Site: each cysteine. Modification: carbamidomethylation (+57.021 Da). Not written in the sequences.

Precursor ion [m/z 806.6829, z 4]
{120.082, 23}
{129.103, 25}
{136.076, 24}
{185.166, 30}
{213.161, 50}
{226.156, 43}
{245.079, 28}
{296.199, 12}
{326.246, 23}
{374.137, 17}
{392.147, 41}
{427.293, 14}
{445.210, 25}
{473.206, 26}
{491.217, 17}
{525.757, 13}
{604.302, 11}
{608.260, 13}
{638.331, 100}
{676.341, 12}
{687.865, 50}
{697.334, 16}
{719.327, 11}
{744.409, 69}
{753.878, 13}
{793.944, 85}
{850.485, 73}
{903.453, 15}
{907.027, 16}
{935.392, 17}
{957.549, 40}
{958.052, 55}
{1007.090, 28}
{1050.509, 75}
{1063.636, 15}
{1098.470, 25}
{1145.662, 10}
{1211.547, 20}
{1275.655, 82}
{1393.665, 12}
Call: EDFVLDSEYLVTLLVIVPKPNYSQWQK
Assignment confidence: 99%
Other possibilities: -
Mods: none; Molecular formula: C152H231N33O44; Theoretical neutral mass: 3222.6853 Da; From protein: V-type proton ATPase subunit C 2 (ATP6V1C2, Q8NEY4); Position in protein: 172-198
Ion assignments: y10^2+ (638.331), y13^2+ (793.944), y10 (1275.655), y8 (1050.509), y14^2+ (850.485), y12^2+ (744.409), y16^2+ isotope (958.052), y11^2+ (687.865), internal-VL (213.161), internal-PK (226.156), b3 (392.147), y16^2+ (957.549), internal-VL-CO (185.166), y17^2+ (1007.090), b2 (245.079), b4-H2O (473.206), y1-H2O (129.103), b9 (1098.470), immonium Y (136.076), internal-LLV (326.246), immonium F (120.082), b10 (1211.547), b4 (491.217), b3-H2O (374.137), y15^2+ (907.027), y18^2+ (1063.636), internal-LVTL (427.293), y8^2+ (525.757), y5 (676.341), b12-H2O (1393.665), b6 (719.327), b5 (604.302)

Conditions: Species: Homo sapiens. The proteins were cleaved with trypsin. Method used for fragmentation: HCD.